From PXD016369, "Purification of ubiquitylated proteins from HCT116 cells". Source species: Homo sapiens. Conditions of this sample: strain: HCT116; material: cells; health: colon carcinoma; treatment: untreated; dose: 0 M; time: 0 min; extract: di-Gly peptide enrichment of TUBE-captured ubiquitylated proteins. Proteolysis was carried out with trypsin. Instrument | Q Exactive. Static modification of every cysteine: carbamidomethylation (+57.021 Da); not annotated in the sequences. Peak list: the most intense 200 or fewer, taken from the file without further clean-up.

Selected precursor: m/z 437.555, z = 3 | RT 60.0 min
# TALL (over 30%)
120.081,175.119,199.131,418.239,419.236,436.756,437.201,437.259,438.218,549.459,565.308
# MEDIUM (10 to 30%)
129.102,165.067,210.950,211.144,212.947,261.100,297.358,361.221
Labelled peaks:
mz,ion
175.119,y1 +R
361.221,y3 +SV
418.239,y4 +G
565.308,y5 +F
120.081,immonium F
Proposed sequence: M[Oxidation]LGK[GG]GEFGSVR
Reliability: fairly high
Formula: C55H91N17O18S
Matched intensity: 43%
From protein: Tyrosine-protein kinase receptor TYRO3 (TYRO3, Q06418)
Location: 523-533
Protein's organism: Homo sapiens
Measured neutral mass: 1309.643 Da
Order not shown by the fragments: M1-E6, S9-V10